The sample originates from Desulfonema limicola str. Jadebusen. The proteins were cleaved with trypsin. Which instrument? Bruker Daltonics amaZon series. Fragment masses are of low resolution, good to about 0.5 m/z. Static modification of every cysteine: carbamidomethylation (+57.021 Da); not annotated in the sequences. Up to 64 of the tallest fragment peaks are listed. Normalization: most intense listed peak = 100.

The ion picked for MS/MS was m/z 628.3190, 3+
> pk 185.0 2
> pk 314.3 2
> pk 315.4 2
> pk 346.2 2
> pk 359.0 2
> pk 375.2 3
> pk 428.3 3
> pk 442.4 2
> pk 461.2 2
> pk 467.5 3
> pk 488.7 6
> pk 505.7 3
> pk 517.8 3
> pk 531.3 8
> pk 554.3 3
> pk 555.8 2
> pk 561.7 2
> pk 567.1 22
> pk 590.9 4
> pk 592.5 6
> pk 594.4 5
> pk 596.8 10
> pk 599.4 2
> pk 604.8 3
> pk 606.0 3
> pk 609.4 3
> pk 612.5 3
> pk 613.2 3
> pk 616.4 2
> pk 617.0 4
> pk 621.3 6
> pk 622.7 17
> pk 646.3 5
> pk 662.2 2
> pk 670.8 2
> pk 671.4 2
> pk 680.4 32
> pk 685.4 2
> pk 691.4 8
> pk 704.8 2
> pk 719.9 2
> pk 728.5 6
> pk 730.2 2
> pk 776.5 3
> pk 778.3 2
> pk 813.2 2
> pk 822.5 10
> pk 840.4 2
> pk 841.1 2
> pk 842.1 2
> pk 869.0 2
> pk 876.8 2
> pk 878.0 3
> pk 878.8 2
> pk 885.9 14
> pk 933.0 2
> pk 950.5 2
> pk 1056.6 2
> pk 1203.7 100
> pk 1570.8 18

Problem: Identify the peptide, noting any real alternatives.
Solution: IAKDDHPGVQMVMEQGK
Assignment confidence: 99%

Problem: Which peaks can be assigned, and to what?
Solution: y3-H2O = 314.3; y6²⁺ = 346.2; b4 = 428.3; b10²⁺ = 531.3; y15³⁺ = 567.1; b11²⁺ = 596.8; precursor-H2O³⁺ = 622.7; b12²⁺ = 646.3; y12²⁺ = 670.8; b6 = 680.4; y6 = 691.4; y13²⁺ = 728.5; b14²⁺ = 776.5; y7 = 822.5; b15²⁺ = 840.4; y8 = 950.5; y11 = 1203.7; y14 = 1570.8

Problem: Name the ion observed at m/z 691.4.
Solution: That peak, m/z 691.4, is y6: the last 6 residues (VMEQGK), charge 1+.